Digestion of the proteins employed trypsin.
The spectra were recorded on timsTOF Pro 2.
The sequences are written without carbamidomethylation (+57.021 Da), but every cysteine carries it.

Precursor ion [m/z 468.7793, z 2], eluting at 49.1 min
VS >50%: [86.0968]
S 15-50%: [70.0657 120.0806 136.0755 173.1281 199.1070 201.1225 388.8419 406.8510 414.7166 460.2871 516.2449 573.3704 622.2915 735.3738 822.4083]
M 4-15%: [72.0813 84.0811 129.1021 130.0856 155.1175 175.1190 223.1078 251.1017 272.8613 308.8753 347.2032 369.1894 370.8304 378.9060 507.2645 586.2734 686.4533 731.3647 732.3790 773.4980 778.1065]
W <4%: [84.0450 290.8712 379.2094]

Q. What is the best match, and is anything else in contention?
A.
1. YSLILTAR | very high, 99%

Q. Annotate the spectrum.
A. immonium L/I = 86.0968 | immonium Y = 136.0755 | y1+ = 175.1190 | a2+ = 223.1078 | b2+ = 251.1017 | y3+ = 347.2032 | y4+ = 460.2871 | y5+ = 573.3704 | y6+ = 686.4533
Likely interfering peptide: LSLDQFGR/2 at m/z 468.25, with b2+ = 201.1225 | y3+ = 379.2094 | y4+ = 507.2645 | y5+ = 622.2915 | y6+ = 735.3738 | y7+ = 822.4083